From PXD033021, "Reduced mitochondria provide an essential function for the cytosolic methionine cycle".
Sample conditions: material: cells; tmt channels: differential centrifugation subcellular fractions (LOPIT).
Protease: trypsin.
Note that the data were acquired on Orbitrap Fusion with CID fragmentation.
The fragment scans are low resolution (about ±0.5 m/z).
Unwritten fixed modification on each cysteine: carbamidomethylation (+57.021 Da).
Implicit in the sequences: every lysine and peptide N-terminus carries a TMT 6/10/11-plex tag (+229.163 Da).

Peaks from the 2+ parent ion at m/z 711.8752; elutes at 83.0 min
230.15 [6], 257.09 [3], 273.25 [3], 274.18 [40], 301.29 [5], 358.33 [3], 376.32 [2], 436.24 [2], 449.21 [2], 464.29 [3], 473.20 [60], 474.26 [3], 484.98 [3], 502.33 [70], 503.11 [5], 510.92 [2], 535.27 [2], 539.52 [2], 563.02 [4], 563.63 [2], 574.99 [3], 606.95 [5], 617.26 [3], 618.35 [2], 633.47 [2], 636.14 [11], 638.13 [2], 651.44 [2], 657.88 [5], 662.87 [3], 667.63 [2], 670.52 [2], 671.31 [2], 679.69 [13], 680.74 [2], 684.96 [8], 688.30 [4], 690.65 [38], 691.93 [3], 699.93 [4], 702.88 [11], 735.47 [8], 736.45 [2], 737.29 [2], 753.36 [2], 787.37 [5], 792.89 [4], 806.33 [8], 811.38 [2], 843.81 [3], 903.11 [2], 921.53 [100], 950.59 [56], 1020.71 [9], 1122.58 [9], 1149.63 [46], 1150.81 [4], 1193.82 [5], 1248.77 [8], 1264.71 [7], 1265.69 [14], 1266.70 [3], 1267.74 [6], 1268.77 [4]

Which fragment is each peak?
y2 +VR = 274.18; y4 +VE = 502.33; y8 = 950.59; y10 +GD = 1122.58; b1 +A = 301.29; b2 +G = 358.33; b3 +D = 473.20; b5 +YV = 735.47; b6 +A = 806.33; b7 +D = 921.53; b8 +V = 1020.71; b9 +E = 1149.63; b10 +V = 1248.77; a1 = 273.25; parent-H2O++ = 702.88; b3 isotope = 474.26; b5 isotope = 736.45; b9 isotope = 1150.81

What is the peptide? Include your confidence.
#1 AGDYVADVEVR, 0.99

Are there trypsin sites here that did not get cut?
Count: 0.